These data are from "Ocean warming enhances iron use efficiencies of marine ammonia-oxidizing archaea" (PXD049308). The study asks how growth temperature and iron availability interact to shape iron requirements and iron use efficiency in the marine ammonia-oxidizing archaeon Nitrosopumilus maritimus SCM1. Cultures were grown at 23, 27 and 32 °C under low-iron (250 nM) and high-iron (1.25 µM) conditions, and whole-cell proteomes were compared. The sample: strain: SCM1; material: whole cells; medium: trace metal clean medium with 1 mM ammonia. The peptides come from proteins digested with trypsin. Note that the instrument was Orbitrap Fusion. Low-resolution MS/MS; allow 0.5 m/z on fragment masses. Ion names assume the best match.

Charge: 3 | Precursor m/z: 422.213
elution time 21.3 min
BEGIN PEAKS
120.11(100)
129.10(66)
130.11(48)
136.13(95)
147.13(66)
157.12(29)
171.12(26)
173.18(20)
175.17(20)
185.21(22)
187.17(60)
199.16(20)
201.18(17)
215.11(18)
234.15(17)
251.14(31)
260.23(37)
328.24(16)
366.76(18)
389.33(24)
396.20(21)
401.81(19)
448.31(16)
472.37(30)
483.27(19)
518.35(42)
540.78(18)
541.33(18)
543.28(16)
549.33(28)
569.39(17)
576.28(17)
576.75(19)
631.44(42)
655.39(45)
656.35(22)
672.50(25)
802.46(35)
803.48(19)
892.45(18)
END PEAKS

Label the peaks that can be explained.
ion	m/z
y1 +K	147.13
y2 +I	260.23
y3 +E	389.33
y4 +E	518.35
y5 +H	655.39
y5++	328.24
y6 +F	802.46
y6++	401.81
y7++ +Y	483.27
y8++ +D	540.78
y9++ +A	576.75
b2 +IA	185.21
y1-H2O	129.10
a2	157.12
Imm-F	120.11
Imm-Y	136.13
y5 M+1	656.35
y6 M+1	803.48

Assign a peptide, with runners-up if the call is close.
IADYFHEEIK
Match confidence: secure

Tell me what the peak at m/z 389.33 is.
That's y3 at m/z 389.33, in other words the last 3 residues (EIK), charge 1+.

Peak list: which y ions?
y1, y2, y3, y4, y5, y6, y7, y8 and y9.

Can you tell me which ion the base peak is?
m/z 120.11 = Imm-F; the immonium ion of phenylalanine.